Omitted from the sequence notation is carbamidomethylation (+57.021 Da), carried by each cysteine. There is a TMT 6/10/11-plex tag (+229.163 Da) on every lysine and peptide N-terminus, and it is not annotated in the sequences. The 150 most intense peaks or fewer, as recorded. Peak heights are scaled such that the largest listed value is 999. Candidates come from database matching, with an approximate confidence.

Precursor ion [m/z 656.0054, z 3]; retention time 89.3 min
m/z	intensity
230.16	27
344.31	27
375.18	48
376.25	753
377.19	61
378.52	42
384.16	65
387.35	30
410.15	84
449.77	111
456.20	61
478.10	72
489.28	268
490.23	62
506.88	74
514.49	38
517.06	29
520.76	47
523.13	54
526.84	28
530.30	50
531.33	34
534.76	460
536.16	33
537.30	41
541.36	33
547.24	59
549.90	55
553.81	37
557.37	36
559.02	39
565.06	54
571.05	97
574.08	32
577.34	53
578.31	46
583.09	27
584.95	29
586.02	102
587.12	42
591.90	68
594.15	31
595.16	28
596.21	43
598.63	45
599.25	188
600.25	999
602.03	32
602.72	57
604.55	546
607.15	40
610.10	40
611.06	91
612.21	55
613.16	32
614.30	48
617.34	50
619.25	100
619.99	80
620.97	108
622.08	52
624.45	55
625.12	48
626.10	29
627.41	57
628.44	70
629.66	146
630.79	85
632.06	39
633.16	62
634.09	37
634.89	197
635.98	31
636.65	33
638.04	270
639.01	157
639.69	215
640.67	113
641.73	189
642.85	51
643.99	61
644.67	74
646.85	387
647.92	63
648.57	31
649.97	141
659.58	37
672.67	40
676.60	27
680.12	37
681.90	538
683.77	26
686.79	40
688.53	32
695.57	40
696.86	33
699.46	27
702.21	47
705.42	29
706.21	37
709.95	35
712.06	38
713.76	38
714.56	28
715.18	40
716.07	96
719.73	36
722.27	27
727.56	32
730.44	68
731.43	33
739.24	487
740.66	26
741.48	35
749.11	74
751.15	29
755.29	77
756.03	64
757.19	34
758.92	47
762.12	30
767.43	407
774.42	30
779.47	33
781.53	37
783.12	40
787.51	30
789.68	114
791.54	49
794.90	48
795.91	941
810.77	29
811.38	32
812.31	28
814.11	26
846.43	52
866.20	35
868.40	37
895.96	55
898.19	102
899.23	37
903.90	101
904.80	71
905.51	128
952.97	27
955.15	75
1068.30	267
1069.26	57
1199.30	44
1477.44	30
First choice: YEDNFGLMYDLK (confidence 0.99)
PTMs: only the fixed ones
Precursor error: -0.8 ppm
Bond coverage: 5 of 11
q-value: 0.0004
Species: Mus musculus
Residues the ladder does not order: Y1-N4, F5-M8
Fragment ions:
m/z 600.25: b8(2+)
m/z 795.91: b11(2+)
m/z 376.25: y1
m/z 604.55: y3
m/z 681.90: b9(2+)
m/z 739.24: b10(2+)
m/z 534.76: y7(2+) or b7(2+)
m/z 767.43: y4
m/z 489.28: y2
m/z 1068.30: b7 or y7
m/z 599.25: y8-H2O(2+)
m/z 649.97: precursor-H2O(3+)
m/z 449.77: y5(2+) or b5(2+)
m/z 898.19: b5 or y5
m/z 619.25: b3-H2O
m/z 490.23: y2 13C
m/z 377.19: y1 13C
m/z 1477.44: b10
m/z 751.15: b4

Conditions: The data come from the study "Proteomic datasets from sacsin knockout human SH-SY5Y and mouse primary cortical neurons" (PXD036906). The sample is from Mus musculus. enzyme=trypsin. Fragmentation by CID. Expect fragment mass errors of up to 0.5 m/z.